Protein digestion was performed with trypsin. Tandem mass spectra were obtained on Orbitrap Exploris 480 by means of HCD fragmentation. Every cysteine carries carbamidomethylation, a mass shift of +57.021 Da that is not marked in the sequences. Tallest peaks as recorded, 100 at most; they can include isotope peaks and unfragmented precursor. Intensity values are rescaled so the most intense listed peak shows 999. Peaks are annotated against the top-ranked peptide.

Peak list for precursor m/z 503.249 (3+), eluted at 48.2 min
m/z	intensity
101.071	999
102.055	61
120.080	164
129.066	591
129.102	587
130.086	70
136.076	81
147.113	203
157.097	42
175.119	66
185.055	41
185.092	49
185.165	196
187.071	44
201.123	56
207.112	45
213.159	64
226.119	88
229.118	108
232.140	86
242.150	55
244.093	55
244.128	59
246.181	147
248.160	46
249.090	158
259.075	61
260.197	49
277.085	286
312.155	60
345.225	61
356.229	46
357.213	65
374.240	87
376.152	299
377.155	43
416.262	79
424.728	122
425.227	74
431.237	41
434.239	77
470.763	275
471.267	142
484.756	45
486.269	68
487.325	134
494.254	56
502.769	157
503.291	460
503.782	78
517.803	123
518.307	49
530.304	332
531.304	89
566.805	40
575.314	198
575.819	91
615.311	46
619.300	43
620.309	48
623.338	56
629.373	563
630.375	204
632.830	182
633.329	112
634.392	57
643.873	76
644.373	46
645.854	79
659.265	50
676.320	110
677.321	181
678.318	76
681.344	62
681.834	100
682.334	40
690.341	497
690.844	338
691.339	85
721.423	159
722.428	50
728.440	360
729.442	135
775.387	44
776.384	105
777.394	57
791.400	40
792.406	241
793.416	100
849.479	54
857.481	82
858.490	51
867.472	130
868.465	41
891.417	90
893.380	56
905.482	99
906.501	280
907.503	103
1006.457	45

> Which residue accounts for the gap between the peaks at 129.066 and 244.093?
The peaks are 115.027 apart, matching aspartate (D) with residue mass 115.027.

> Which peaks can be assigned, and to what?
147.113 y1 +K, 246.181 y2 +V, 374.240 y3 +Q, 487.325 y4 +I, 634.392 y5 +F, 721.423 y6 +S, 849.479 y7 +Q, 906.501 y8 +G, 517.803 y9++ +K, 575.314 y10++ +D, 632.830 y11++ +D, 690.341 y12++ +D, 129.066 b2 +GA, 244.093 b3 +D, 659.265 b7, 129.102 y1-H2O, 130.086 y1-NH3, 356.229 y3-H2O, 357.213 y3-NH3, 566.805 y10-NH3++, 681.344 y12-H2O++, 681.834 y12-NH3++, 101.071 a2, 120.080 immonium F, 518.307 y9++ isotope, 575.819 y10++ isotope, 633.329 y11++ isotope, 682.334 y12-NH3++ isotope, 690.844 y12++ isotope, 691.339 y12++ 2nd isotope, 722.428 y6 isotope, 907.503 y8 isotope

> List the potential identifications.
GADDDKGQSFIQVK
Chance of being right: 0.99
Further peaks fit a co-eluting peptide: M(+15.99)EVVNALGR, 2+, precursor 502.76. Ions: 175.119 y1, 232.140 y2, 277.085 b2, 345.225 y3, 376.152 b3, 416.262 y4, 530.304 y5, 629.373 y6, 728.440 y7, 857.481 y8